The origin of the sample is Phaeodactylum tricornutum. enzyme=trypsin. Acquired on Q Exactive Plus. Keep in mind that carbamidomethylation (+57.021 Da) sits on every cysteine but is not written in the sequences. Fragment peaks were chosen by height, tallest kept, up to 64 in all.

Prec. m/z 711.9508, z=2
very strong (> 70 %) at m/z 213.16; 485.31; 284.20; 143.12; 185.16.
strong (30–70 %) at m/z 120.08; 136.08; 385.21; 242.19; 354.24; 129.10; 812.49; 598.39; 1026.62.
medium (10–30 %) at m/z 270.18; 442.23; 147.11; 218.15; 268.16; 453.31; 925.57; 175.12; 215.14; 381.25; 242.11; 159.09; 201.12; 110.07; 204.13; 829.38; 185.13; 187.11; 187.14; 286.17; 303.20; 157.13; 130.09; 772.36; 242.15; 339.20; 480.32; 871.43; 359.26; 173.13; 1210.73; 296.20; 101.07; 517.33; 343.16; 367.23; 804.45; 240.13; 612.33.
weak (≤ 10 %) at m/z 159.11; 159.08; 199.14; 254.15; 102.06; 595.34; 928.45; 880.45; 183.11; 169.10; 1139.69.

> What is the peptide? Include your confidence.
VLALTLVDLPGIAK (confident)

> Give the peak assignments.
213.16: b2
485.31: y5
284.20: b3
185.16: a2
129.10: y1-H2O
812.49: y8
598.39: y6
1026.62: y10
147.11: y1
218.15: y2
268.16: int(LPG)
925.57: y9
381.25: int(LPGI)
201.12: y2-NH3
286.17: int(ALT)
130.09: y1-NH3
242.15: int(GIA)
339.20: int(PGIA)
480.32: b5-H2O

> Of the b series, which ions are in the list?
b2 and b3.

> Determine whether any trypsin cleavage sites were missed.
No missed cleavages.